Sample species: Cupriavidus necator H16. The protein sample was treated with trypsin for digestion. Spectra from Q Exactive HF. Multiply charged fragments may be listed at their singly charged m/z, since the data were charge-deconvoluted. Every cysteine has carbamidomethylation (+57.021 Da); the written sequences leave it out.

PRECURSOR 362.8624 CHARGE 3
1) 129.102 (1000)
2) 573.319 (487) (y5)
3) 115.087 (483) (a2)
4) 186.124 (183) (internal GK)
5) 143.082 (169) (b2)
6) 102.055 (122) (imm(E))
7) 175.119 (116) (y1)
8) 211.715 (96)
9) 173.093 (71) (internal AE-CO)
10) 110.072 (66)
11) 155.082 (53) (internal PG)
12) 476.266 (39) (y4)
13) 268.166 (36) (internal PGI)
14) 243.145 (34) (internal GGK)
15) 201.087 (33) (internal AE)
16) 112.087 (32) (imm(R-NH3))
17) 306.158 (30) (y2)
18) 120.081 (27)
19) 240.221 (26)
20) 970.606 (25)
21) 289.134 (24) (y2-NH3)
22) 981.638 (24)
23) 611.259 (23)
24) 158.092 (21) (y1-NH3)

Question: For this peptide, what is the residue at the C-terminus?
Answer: R (arginine).

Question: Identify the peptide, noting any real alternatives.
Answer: AAEGGKPGIMR (99%)